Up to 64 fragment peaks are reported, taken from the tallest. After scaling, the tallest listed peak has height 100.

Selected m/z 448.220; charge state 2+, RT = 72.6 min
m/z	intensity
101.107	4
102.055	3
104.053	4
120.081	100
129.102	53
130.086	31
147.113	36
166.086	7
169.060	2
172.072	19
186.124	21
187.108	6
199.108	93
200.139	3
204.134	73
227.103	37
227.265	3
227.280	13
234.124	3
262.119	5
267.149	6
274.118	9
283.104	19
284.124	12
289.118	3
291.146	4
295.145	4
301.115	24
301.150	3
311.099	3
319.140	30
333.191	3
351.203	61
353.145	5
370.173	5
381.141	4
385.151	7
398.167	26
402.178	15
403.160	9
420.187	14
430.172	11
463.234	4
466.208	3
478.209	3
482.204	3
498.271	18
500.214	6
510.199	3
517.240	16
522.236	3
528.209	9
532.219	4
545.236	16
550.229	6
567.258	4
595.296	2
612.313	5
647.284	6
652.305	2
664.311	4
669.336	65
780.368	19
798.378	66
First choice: PEGNFFGK
Probability: 99%
Mods: none; Calculated monoisotopic mass: 894.4236 Da; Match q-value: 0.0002; Stretches of unproven order: none
Peak annotations:
  147.11 y1
  204.13 y2
  351.20 y3
  498.27 y4
  612.31 y5
  669.34 y6
  798.38 y7
  227.10 b2
  284.12 b3
  398.17 b4
  545.24 b5
  129.10 y1-H2O
  130.09 y1-NH3
  186.12 y2-H2O
  187.11 y2-NH3
  333.19 y3-H2O
  652.31 y6-NH3
  780.37 y7-H2O
  381.14 b4-NH3
  528.21 b5-NH3
  199.11 a2
  370.17 a4
  517.24 a5
  172.07 int GN
  234.12 int NF-CO
  262.12 int NF
  267.15 int FF-CO
  283.10 int EGN-H2O
  295.15 int FF
  301.12 int EGN
  319.14 int GNF
  466.21 int GNFF
  101.11 imm K
  102.06 imm E
  120.08 imm F

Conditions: The peptides come from proteins digested with trypsin. MS2 fragmentation method: HCD.